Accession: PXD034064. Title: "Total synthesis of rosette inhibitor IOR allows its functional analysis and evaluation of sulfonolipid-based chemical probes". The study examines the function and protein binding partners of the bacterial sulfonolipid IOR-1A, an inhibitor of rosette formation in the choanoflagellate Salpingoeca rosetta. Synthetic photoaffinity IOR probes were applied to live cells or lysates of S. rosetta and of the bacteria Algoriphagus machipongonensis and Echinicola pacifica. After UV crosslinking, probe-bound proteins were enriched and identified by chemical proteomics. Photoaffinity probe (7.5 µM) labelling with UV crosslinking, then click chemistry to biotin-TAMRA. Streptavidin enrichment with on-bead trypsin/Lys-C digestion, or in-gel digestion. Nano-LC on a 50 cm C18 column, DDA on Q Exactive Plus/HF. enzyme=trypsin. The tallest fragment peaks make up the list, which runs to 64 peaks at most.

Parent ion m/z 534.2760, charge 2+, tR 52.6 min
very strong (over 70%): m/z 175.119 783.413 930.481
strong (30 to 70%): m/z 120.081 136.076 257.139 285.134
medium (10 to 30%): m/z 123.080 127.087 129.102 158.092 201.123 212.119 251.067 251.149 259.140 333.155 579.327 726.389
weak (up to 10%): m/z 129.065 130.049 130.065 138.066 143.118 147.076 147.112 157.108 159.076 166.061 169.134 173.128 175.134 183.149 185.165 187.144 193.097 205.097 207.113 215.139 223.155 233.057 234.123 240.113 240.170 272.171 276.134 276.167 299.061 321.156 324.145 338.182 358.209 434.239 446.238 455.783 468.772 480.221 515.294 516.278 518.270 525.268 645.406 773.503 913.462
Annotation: 175.119 [y1 +R], 338.182 [y2 +Y], 579.327 [y4 +QL], 726.389 [y5 +F], 783.413 [y6 +G], 930.481 [y7 +F], 285.134 [b2 +HF], 157.108 [y1-H2O], 158.092 [y1-NH3], 321.156 [y2-NH3], 434.239 [y3-NH3], 913.462 [y7-NH3], 324.145 [b3-H2O], 257.139 [a2], 525.268 [parent-H2O 2+], 205.097 [internal FG], 276.134 [internal FQ], 333.155 [internal GFQ], 446.238 [internal GFQL], 480.221 [internal FGFQ], 120.081 [imm. F], 136.076 [imm. Y]
Match: HFGFQLYR (0.99)
Chemical formula: C52H70N14O11
Calculated monoisotopic mass: 1066.5348 Da
Precursor error: +2.4 ppm
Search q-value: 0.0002
Species: Salpingoeca rosetta
Measured neutral mass: 1066.537 Da
Order not shown by the fragments: Q5-L6